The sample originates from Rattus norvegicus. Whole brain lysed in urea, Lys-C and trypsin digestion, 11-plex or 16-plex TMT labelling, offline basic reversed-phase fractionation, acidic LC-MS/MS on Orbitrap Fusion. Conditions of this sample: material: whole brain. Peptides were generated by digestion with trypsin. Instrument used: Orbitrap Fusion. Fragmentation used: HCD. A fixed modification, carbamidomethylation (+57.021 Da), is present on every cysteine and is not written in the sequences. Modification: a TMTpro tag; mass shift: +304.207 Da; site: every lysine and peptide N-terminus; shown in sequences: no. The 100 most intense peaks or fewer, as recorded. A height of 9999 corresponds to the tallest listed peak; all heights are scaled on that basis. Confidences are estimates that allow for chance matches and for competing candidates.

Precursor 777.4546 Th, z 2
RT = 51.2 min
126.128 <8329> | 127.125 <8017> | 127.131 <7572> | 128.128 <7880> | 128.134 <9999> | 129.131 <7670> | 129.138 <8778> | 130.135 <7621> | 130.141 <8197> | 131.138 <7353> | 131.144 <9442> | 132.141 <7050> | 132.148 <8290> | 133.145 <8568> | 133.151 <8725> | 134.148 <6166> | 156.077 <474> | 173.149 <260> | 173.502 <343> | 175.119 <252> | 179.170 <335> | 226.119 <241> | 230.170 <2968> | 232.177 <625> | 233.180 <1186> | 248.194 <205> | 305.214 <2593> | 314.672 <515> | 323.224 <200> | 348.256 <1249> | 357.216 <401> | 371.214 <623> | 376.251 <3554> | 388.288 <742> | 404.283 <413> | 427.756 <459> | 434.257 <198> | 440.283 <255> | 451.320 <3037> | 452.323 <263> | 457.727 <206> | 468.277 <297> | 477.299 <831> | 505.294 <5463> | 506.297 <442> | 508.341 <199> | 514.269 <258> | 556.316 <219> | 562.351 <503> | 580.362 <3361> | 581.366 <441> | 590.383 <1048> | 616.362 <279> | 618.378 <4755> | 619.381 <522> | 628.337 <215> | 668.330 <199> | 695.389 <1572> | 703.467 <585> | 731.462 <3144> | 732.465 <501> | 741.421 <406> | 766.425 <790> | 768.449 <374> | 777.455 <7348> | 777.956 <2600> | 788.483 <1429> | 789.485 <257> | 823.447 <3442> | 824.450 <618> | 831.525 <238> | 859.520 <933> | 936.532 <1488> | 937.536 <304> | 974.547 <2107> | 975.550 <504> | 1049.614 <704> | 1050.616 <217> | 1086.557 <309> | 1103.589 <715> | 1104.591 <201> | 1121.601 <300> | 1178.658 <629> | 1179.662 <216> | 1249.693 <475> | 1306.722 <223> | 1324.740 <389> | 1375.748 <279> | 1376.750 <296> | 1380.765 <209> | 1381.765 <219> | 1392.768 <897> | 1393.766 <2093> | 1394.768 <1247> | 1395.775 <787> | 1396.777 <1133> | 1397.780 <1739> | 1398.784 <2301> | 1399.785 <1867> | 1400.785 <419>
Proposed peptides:
1. AELLGADEK, probability 0.99
Calculated monoisotopic mass: 1552.8958 Da | Error: -0.7 ppm | Intensity explained: 87% | Order taken from the database: none
Matched peaks: reporter = 126.128; reporter = 127.125; reporter = 127.131; reporter = 128.128; reporter = 128.134; reporter = 129.131; reporter = 129.138; reporter = 130.135; reporter = 130.141; reporter = 131.138; reporter = 131.144; reporter = 132.141; reporter = 132.148; reporter = 133.145; reporter = 133.151; reporter = 134.148; whole tag = 305.214; a1 = 348.256; b1 = 376.251; y1 = 451.320; y1 13C = 452.323; a2 = 477.299; b2 = 505.294; b2 13C = 506.297; y2-H2O = 562.351; y2 = 580.362; y2 13C = 581.366; a3 = 590.383; b3 = 618.378; b3 13C = 619.381; y3 = 695.389; a4 = 703.467; b4 = 731.462; b4 13C = 732.465; y4 = 766.425; parent-H2O++ = 768.449; parent++ = 777.455; parent++ 13C = 777.956; b5 = 788.483; b5 13C = 789.485; y5 = 823.447; y5 13C = 824.450; a6 = 831.525; b6 = 859.520; y6 = 936.532; y6 13C = 937.536; b7 = 974.547; b7 13C = 975.550; y7 = 1049.614; y7 13C = 1050.616; b8 = 1103.589; b8 13C = 1104.591; y8 = 1178.658; y8 13C = 1179.662